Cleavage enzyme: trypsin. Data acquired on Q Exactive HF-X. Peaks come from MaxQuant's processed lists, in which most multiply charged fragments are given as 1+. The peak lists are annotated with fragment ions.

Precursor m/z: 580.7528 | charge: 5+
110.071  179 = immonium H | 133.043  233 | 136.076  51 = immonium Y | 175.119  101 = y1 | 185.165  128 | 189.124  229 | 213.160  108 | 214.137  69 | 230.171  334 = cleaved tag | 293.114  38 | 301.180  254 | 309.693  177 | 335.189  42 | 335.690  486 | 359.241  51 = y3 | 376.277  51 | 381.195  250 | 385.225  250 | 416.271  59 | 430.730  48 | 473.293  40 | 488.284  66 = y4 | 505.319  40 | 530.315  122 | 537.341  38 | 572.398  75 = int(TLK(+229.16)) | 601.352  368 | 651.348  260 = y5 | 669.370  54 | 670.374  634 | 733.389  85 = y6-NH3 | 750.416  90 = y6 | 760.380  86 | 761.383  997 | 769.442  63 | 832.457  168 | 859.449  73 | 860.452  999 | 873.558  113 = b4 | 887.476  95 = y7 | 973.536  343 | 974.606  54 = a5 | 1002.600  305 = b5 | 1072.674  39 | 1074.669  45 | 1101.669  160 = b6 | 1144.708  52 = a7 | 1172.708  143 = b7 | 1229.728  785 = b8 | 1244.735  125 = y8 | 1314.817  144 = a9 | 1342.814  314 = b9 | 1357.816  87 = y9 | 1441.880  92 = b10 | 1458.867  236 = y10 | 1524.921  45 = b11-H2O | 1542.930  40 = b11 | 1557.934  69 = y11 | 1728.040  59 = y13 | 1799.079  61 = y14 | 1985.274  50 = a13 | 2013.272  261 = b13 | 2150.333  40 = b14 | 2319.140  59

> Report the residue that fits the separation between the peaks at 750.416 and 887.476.
Gap: 137.060 | Match: histidine (H) | Residue mass: 137.059

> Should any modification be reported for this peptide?
Yes; a TMT 6/10/11-plex tag on the N-terminus, a TMT 6/10/11-plex tag on K4 and a TMT 6/10/11-plex tag on K13.

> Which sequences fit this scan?
(+229.16)-QTGK(+229.16)EVAGLVTLK(+229.16)HVYEIAR (confident)

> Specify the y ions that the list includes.
y1, y3, y4, y5, y6, y7, y8, y9, y10, y11, y13 and y14.

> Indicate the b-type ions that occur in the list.
b4, b5, b6, b7, b8, b9, b10, b11, b13 and b14.

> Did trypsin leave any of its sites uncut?
The peptide has 2, after K4 and K13.